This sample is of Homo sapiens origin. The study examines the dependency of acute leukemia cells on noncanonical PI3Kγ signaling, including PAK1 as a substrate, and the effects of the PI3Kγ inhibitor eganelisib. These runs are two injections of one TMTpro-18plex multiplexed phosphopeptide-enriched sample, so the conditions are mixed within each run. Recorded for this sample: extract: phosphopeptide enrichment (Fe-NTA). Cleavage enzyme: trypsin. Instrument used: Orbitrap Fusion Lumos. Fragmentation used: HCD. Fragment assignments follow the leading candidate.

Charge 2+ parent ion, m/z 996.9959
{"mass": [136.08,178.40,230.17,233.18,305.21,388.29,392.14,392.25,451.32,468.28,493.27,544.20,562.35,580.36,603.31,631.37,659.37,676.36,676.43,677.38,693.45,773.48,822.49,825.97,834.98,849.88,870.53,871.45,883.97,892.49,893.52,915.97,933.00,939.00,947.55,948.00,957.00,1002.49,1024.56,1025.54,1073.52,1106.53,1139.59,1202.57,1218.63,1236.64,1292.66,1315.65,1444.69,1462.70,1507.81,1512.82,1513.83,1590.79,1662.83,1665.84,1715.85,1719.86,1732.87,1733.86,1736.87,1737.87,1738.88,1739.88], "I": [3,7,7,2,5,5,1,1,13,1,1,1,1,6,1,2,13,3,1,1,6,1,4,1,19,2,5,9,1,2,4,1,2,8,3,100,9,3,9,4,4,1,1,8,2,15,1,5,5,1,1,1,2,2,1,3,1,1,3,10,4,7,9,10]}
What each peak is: 305.21 [tag ion] | 451.32 [y1] | 544.20 [int. PDMAE] | 562.35 [y2-H2O] | 580.36 [y2] | 659.37 [b3-H3PO4] | 693.45 [y3] | 822.49 [y4] | 825.97 [y9-H2O(2+)] | 834.98 [y9(2+)] | 871.45 [b5-H3PO4] | 883.97 [y10-NH3(2+)] | 892.49 [y10(2+)] | 893.52 [y5] | 948.00 [p-H3PO4(2+)] | 1002.49 [b6-H3PO4] | 1024.56 [y6] | 1073.52 [b7-H3PO4] | 1139.59 [y7] | 1202.57 [b8-H3PO4] | 1218.63 [y8-H2O] | 1236.64 [y8] | 1315.65 [b9-H3PO4] | 1444.69 [b10-H3PO4]
Best match: (+42.01)-S(+79.97)DK(+304.21)PDMAEIEK(+304.21), probability 0.99
Elemental formula: C70[13C]14H140N15[15N]4O31PS
Monoisotopic mass: 1991.9772 Da
Explained intensity: 64%
Bond coverage: 10 of 10
Protein's organism: Homo sapiens
Precursor neutral mass: 1991.977 Da
Order taken from the database: none